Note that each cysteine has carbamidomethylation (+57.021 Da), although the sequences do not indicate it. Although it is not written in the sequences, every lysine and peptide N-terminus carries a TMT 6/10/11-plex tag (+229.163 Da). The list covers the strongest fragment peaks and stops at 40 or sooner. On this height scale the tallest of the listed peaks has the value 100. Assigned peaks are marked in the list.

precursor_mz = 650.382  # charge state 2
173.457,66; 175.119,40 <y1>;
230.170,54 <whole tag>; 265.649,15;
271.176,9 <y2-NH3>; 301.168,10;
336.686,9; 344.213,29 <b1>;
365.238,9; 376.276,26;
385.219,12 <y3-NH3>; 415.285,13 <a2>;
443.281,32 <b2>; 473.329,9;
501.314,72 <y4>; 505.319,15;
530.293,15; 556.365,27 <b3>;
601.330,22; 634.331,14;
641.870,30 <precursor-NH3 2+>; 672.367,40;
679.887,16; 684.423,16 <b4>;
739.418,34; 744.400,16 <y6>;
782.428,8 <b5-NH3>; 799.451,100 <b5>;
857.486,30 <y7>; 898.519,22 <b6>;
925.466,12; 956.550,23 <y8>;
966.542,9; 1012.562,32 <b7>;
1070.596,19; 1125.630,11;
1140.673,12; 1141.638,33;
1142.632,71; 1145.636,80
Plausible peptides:
- NVLQDVNLR (99%)
PTMs: only the fixed ones; Elemental formula: C53[13C]4H99N16[15N]O17; Bond coverage: 8 of 8; Protein match: Dipeptidase 3 (DPEP3, Q9H4B8); Observed mass: 1298.749 Da; Order not shown by the fragments: none

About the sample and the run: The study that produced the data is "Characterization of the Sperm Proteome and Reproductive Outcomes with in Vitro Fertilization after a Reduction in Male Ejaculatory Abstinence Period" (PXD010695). The biological source of the sample is Homo sapiens. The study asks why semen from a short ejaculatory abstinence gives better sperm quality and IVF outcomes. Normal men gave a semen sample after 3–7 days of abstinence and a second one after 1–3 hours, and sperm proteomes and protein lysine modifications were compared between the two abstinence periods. Recorded for this sample: material: sperm from semen; clinical group: normal. The protein sample was treated with trypsin for digestion. Peptides were fragmented with HCD and the spectra were recorded on Orbitrap Fusion.